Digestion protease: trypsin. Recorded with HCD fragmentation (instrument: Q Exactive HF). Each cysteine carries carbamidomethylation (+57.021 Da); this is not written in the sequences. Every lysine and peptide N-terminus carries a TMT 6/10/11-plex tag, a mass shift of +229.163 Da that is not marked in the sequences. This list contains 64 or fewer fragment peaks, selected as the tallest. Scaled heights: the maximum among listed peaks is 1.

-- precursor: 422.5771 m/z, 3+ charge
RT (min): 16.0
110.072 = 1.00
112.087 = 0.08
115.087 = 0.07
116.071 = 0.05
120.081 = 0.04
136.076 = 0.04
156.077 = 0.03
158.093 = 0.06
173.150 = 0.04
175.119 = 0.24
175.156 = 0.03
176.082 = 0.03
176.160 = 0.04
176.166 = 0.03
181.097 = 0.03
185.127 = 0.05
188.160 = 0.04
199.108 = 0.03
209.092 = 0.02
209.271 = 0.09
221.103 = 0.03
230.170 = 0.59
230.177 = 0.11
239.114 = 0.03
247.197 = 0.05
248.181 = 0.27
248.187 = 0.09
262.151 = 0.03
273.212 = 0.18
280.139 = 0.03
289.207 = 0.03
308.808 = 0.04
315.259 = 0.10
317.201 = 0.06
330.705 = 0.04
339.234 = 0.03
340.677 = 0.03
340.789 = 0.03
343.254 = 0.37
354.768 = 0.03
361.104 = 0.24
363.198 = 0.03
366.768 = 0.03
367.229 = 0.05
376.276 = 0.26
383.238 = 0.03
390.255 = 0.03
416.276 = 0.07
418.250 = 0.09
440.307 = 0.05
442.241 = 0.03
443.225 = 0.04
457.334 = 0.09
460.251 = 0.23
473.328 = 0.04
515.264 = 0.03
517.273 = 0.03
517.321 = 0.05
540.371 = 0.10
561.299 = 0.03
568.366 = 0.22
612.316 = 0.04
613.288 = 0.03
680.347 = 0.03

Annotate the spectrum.
y1 175.119; y2 262.151; y3 363.198; y4 460.251; y5 561.299; b1 343.254; b2 440.307; b3 568.366; y1-17 158.093; y4-18 442.241; y4-17 443.225; y6-18 680.347; y6-18^2 340.677; a1 315.259; a3 540.371; TP-18 internal 181.097; TP internal 199.108; HT-18 internal 221.103; HT internal 239.114; imm H 110.072; imm R-17 112.087; cleaved tag 230.170

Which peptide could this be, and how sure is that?
1. LPQHTPTSR	99%

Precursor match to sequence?
Expected m/z 422.5770; deviation +0.3 ppm.

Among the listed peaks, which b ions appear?
b1, b2 and b3.

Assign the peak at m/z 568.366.
The peak at m/z 568.366 belongs to b3, i.e. the first 3 residues (LPQ), charge 1+.